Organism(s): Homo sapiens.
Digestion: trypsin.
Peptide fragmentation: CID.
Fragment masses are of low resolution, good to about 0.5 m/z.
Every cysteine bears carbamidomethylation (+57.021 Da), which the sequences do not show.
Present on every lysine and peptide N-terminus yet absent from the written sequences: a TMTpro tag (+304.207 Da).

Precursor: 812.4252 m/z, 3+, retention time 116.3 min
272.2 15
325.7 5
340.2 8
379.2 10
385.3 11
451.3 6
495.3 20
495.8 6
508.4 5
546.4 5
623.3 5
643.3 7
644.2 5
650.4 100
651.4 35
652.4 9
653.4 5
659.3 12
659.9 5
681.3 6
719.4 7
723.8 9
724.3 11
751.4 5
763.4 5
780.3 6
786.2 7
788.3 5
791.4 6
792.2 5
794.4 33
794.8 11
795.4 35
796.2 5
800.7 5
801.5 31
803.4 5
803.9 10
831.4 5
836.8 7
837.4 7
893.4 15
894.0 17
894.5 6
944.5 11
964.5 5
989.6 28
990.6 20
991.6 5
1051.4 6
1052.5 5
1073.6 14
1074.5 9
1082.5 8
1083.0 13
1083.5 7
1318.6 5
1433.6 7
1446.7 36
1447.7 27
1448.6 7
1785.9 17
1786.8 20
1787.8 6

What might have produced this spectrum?
GPSIGDIEDEEPELPPAIPR
Confidence: confident, 99%

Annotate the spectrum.
mz,ion
272.2,y2
385.3,y3
650.4,y6
325.7,y6²⁺
989.6,y9
495.3,y9²⁺
546.4,b3
831.4,b6
944.5,b7
1073.6,b8
1446.7,b11
724.3,b11²⁺
836.8,b13²⁺
1785.9,b14
893.4,b14²⁺
1083.0,b18²⁺
659.3,b10²⁺ or b4
651.4,y6 13C
1074.5,b8 13C
1447.7,b11 13C
1786.8,b14 13C

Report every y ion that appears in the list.
y2, y3, y6 and y9.

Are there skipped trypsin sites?
No, none.

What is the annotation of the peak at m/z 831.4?
Peak at m/z 831.4, assigned b6: the first 6 residues (GPSIGD), charge 1+.